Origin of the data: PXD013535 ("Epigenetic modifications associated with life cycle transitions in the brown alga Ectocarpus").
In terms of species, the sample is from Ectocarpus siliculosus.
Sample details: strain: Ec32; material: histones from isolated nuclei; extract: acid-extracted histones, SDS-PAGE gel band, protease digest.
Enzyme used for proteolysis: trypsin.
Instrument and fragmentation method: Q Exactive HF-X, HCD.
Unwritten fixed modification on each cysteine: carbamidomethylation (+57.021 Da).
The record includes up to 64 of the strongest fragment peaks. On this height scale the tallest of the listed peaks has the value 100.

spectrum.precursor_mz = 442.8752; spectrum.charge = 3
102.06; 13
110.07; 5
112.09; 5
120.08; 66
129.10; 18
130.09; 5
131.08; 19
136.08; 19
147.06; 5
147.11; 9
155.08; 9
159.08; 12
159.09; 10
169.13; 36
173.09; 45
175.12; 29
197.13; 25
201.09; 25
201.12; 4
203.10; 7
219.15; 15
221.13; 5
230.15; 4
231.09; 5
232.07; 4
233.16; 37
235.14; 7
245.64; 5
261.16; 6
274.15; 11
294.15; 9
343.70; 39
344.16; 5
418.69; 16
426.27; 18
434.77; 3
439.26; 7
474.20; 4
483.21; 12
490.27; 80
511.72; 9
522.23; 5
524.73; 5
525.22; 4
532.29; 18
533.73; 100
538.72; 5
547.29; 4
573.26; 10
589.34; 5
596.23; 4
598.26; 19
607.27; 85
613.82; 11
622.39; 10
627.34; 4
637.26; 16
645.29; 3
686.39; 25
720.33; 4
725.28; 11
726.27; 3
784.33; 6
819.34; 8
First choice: unknown